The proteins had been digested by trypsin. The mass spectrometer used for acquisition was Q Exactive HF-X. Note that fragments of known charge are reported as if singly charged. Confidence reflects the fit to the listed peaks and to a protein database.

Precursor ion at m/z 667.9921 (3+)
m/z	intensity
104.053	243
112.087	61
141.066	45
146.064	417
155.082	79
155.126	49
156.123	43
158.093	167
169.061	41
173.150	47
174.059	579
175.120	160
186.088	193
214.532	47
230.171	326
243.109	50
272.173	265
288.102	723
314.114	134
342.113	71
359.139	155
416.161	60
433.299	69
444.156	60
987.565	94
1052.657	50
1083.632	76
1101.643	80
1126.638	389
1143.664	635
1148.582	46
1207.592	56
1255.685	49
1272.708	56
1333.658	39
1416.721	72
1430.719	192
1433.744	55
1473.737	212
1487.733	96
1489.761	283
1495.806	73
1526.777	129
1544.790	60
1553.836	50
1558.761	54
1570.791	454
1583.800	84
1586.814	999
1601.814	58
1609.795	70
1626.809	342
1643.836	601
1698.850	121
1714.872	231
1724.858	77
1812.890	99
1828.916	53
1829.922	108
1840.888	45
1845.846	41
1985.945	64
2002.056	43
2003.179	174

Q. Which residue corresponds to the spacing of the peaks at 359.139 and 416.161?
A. Difference 57.022, in line with glycine (G) (residue mass 57.021).

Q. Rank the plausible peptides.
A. (+42.01)-MNAGPGC(+57.02)EPC(+57.02)TK(+229.16)RPR [99%]

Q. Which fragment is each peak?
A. 104.053: imm M; 112.087: imm R-NH3; 146.064: a_1; 155.082: internal-GP; 158.093: y_1-NH3; 174.059: b_1; 175.120: y_1; 186.088: internal-NA; 230.171: tag ion; 243.109: internal-NAG; 272.173: y_2; 288.102: b_2; 342.113: b_3-NH3; 359.139: b_3; 416.161: b_4; 444.156: internal-PGC(+57.02)E; 1126.638: y_7-NH3; 1143.664: y_7; 1255.685: y_8-NH3; 1272.708: y_8; 1489.761: y_10; 1586.814: y_11; 1626.809: y_12-NH3; 1643.836: y_12; 1714.872: y_13; 1828.916: y_14; 1829.922: y_14 13C

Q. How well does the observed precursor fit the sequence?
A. Theoretical m/z 667.9921; mass error 0.0 ppm.